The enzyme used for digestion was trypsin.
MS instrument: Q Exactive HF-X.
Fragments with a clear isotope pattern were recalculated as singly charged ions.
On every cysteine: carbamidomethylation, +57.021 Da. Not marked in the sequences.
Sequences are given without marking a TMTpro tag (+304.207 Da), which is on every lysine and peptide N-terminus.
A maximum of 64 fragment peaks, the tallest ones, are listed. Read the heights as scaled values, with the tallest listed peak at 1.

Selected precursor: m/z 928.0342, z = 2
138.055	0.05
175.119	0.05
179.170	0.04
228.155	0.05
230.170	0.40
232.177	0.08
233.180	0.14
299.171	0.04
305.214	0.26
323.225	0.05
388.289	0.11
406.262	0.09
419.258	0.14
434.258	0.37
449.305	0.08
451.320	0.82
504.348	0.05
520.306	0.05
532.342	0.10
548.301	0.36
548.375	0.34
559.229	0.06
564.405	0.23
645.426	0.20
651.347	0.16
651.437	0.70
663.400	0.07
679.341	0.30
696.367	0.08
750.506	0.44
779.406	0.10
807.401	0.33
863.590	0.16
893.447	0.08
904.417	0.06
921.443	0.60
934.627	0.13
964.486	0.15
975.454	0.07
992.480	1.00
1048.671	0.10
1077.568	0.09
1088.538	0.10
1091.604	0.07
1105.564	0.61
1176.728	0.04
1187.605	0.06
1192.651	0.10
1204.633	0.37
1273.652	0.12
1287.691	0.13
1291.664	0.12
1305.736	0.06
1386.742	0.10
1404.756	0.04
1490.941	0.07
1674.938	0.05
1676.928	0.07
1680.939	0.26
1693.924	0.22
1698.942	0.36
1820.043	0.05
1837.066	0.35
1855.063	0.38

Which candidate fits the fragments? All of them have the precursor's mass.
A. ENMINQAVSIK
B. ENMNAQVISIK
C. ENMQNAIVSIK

It is C, ENMQNAIVSIK. A count of matched b and y ions gives 12 for A, 12 for B and 18 for C.

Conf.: very strong
Matched peaks: 299.171 -> int(NAI), 305.214 -> cleaved tag, 406.262 -> a1, 434.258 -> b1, 451.320 -> y1, 520.306 -> a2, 548.301 -> b2, 564.405 -> y2, 651.347 -> a3, 651.437 -> y3, 679.341 -> b3, 750.506 -> y4, 779.406 -> a4, 807.401 -> b4, 863.590 -> y5, 893.447 -> a5, 904.417 -> b5-NH3, 921.443 -> b5, 934.627 -> y6, 964.486 -> a6, 975.454 -> b6-NH3, 992.480 -> b6, 1048.671 -> y7, 1077.568 -> a7, 1088.538 -> b7-NH3, 1105.564 -> b7, 1176.728 -> y8, 1187.605 -> b8-NH3, 1204.633 -> b8, 1273.652 -> b9-H2O, 1291.664 -> b9, 1386.742 -> b10-H2O, 1404.756 -> b10, 1855.063 -> precursor